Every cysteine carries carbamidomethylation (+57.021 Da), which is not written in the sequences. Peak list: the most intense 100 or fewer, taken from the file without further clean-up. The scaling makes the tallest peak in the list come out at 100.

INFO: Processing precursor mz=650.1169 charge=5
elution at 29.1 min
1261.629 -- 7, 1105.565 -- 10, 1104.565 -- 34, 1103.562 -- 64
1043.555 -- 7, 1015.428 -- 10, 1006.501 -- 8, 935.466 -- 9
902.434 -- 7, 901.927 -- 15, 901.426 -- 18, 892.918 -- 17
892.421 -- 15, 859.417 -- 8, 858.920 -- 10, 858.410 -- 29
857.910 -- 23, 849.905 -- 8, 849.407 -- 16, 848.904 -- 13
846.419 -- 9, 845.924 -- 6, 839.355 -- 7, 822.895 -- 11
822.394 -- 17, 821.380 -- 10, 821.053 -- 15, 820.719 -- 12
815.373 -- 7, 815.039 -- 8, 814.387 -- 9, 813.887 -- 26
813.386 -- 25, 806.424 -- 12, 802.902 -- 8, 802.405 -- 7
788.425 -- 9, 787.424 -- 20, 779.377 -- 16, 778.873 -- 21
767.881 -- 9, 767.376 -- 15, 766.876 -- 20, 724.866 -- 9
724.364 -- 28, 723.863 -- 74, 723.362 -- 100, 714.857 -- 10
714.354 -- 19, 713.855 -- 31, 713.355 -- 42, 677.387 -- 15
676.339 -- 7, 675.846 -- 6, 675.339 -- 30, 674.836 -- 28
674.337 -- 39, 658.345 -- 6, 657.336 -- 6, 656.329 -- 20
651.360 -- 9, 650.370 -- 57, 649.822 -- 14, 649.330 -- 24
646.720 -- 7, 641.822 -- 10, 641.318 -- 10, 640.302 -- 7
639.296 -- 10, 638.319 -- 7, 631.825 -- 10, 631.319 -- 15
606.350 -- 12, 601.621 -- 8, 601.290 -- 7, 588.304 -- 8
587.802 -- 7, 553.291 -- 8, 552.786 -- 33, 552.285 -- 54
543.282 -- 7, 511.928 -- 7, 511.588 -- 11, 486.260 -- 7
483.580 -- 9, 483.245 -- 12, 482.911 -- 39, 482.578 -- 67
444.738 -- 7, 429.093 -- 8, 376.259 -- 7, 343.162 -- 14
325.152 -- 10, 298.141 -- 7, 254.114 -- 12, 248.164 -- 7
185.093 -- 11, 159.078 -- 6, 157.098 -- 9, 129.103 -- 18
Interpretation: KLEDSTITGSHQQMSASPSSAPAEEATEKTK
Posterior probability: 99%
Chemical formula: C133H220N38O54S
Theoretical neutral mass: 3245.5358 Da
Cleavages seen: 19 of 30
Peak labels:
m/z 248.164: y2
m/z 376.259: y3
m/z 606.350: y5
m/z 677.387: y6
m/z 806.424: y7
m/z 935.466: y8
m/z 1006.501: y9
m/z 1103.562: y10
m/z 552.285: y10++
m/z 587.802: y11++
m/z 1261.629: y12
m/z 631.319: y12++
m/z 723.362: y14++
m/z 482.578: y14+++
m/z 766.876: y15++
m/z 511.588: y15+++
m/z 802.405: y16++
m/z 845.924: y17++
m/z 820.719: y24+++
m/z 858.410: y25+++
m/z 486.260: b4
m/z 674.337: b6
m/z 787.424: b7
m/z 444.738: b8++
m/z 713.355: b13++
m/z 778.873: b14++
m/z 822.394: b15++
m/z 857.910: b16++
m/z 901.426: b17++
m/z 601.290: b17+++
m/z 129.103: y1-H2O
m/z 543.282: y10-H2O++
m/z 656.329: b6-H2O
m/z 813.386: b15-H2O++
m/z 848.904: b16-H2O++
m/z 849.407: b16-NH3++
m/z 892.421: b17-H2O++
m/z 646.720: parent-NH3^5
m/z 157.098: SP-CO internal
m/z 159.078: TG internal
m/z 185.093: SP internal
m/z 298.141: PAE internal
m/z 343.162: SASP internal
m/z 482.911: y14+++ isotope
m/z 483.245: y14+++ 2nd isotope
m/z 483.580: y14+++ 3rd isotope
m/z 552.786: y10++ isotope
m/z 553.291: y10++ 2nd isotope
m/z 588.304: y11++ isotope
m/z 601.621: b17+++ isotope
m/z 631.825: y12++ isotope
m/z 657.336: b6-H2O isotope
m/z 675.339: b6 isotope
m/z 676.339: b6 2nd isotope
m/z 713.855: b13++ isotope
m/z 714.354: b13++ 2nd isotope
m/z 714.857: b13++ 3rd isotope
m/z 723.863: y14++ isotope
m/z 724.364: y14++ 2nd isotope
m/z 724.866: y14++ 3rd isotope
m/z 767.376: y15++ isotope
m/z 767.881: y15++ 2nd isotope
m/z 779.377: b14++ isotope
m/z 788.425: b7 isotope
m/z 802.902: y16++ isotope
m/z 813.887: b15-H2O++ isotope
m/z 814.387: b15-H2O++ 2nd isotope
m/z 821.053: y24+++ isotope
m/z 821.380: y24+++ 2nd isotope
m/z 822.895: b15++ isotope
m/z 846.419: y17++ isotope
m/z 849.905: b16-NH3++ isotope
m/z 892.918: b17-H2O++ isotope
m/z 901.927: b17++ isotope
m/z 902.434: b17++ 2nd isotope
m/z 1104.565: y10 isotope
m/z 1105.565: y10 2nd isotope

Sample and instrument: Sample from Homo sapiens. Fragment ions were generated by HCD.